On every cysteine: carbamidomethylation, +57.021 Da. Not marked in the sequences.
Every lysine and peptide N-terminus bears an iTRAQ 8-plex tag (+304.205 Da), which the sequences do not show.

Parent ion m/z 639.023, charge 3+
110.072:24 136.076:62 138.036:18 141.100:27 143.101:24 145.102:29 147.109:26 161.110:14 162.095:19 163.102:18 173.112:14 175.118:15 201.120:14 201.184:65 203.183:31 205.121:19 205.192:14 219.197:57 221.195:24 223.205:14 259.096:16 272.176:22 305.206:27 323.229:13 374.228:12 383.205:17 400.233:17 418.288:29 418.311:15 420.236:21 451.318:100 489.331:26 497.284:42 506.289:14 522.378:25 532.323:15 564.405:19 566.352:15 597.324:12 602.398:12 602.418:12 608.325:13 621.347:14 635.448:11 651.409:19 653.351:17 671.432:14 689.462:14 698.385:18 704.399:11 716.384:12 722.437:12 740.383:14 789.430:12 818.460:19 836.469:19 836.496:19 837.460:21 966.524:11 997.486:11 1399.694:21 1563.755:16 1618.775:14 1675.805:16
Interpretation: IALSM(ox)IEDAEAK - strong
Mods: oxidation on M5; Chemical formula: C69[13C]14H143N19[15N]2O27S; Explained intensity: 20%; Bond coverage: 8 of 11; Neutral mass: 1914.047 Da; Residues whose order the peaks leave open: I1-A2, I6-E7, E10-A11
Labelled peaks: 451.32 y1 | 489.33 b2 | 837.46 y5 | 651.41 y3 | 836.50 b5 | 818.46 b5-H2O | 671.43 b4-H2O | 689.46 b4 | 740.38 y11-H2O 2+ | 602.42 b3 | 722.44 y4

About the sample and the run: The specimen is from Arachis hypogaea. Conditions of this sample: run type: fraction series; material: shell; extract: high-pH reversed-phase peptide fraction; itraq channels: mixed treatment conditions. The peptides result from digestion with trypsin. Mass spectrometer used: TripleTOF 5600.